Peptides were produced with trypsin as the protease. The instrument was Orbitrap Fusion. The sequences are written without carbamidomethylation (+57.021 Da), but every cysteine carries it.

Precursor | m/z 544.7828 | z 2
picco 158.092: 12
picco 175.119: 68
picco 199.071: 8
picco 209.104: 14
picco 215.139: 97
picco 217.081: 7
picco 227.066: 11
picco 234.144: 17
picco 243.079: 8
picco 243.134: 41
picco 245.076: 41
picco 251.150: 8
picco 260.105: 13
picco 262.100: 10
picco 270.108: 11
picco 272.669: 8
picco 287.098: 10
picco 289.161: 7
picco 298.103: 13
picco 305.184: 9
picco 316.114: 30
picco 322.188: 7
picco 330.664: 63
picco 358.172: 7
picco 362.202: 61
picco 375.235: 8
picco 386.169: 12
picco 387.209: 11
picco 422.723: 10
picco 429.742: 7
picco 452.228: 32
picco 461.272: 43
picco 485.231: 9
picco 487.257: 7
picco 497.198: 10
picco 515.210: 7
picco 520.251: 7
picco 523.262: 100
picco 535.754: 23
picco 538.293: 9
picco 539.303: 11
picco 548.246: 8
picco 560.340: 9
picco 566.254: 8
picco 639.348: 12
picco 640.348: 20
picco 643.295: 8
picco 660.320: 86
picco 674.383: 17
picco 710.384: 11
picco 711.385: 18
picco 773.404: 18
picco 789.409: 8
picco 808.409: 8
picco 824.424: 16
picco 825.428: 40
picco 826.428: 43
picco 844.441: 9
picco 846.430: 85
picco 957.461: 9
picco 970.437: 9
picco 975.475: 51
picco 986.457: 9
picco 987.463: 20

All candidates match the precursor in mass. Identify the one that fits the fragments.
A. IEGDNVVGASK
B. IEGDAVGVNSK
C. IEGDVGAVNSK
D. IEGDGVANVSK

Selected: A, IEGDNVVGASK. Matched b and y fragment ions: 10 for A, 6 for B, 6 for C and 6 for D.

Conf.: secure
What each peak is:
215.139  a2
234.144  y2
243.134  b2
287.098  internal GDN
305.184  y3
362.202  y4
386.169  internal GDNV
461.272  y5
560.340  y6
674.383  y7
789.409  y8
846.430  y9
957.461  y10-18
975.475  y10
Likely co-fragmented peptide: EDALHAYNR/2 at m/z 544.76, with y1 175.119, b2 245.076, y2 289.161, b3 316.114, y3 452.228, y4 523.262, b5 566.254, y5 660.320, y6 773.404, y7 844.441